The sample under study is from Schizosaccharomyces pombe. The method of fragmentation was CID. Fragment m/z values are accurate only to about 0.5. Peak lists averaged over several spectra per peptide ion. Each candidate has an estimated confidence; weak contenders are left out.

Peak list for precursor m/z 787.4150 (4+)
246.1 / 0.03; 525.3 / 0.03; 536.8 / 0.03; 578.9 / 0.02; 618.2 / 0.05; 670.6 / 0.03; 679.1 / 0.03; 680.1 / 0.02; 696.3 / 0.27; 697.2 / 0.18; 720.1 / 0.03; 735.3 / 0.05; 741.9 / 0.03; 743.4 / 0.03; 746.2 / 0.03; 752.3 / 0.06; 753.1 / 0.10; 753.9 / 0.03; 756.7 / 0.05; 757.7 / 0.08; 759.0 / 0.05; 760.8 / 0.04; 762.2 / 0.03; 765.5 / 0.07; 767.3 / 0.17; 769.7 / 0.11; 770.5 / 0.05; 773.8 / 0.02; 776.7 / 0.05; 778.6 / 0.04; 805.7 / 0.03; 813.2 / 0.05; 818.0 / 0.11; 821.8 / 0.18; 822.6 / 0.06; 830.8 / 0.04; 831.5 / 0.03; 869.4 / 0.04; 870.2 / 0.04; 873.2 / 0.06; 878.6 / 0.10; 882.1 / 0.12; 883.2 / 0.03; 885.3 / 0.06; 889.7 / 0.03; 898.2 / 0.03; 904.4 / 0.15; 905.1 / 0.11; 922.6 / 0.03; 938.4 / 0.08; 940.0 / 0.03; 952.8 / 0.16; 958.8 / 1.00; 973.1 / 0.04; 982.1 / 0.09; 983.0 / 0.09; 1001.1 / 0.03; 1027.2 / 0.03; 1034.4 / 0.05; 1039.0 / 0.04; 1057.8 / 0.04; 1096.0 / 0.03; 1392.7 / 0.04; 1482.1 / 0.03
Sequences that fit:
1) C[+57.0215]IYGYYHNLSLEELPFINVPLHTIIK (99%)
Formula: C149H224N34O39S | Calculated monoisotopic mass: 3145.6311 Da | Explained intensity: 45% | Bond coverage: 8 of 25 | Species: Schizosaccharomyces pombe
Marked peaks:
y24+++	958.8
y12++	696.3
b13++ or y7	821.8
y23+++	904.4
y15++	882.1
b14++	878.6
y13++	753.1
y17++	982.1
y16++	938.4
b12++	757.7
a2	246.1